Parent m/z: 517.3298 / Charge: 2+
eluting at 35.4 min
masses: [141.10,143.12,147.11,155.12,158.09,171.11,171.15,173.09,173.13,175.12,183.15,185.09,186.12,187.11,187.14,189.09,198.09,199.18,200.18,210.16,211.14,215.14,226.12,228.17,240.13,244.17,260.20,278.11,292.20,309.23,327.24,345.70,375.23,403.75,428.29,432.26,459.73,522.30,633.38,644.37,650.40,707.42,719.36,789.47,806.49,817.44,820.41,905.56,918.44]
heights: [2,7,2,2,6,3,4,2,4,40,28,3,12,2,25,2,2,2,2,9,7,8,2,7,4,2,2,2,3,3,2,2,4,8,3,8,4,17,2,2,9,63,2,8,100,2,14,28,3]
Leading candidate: KVVGKFSIR, secure, 99%
Mods: none
Molecular formula: C48H84N14O11
Theoretical neutral mass: 1032.6444 Da
Precursor mass error: +0.6 ppm
Cleavages seen: 7 of 8
Measured neutral mass: 1032.645 Da
Residues whose order the peaks leave open: S7-I8
Interpreted peaks: {"y_1-NH3+": 158.09, "y_1+": 175.12, "GK internal": 186.12, "a_2+": 200.18, "b_2-H2O+": 210.16, "b_2-NH3+": 211.14, "b_2+": 228.17, "b_3-H2O+": 309.23, "b_3+": 327.24, "y_6-NH3++": 345.70, "y_3+": 375.23, "y_7++": 403.75, "VGKF internal": 432.26, "y_4+": 522.30, "y_5+": 650.40, "y_6+": 707.42, "y_7-NH3+": 789.47, "y_7+": 806.49, "y_8+": 905.56}

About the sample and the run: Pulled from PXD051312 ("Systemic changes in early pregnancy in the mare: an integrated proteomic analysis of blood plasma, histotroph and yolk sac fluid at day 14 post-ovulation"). Organism(s): Equus caballus. The digest was prepared with trypsin. The method of fragmentation was HCD.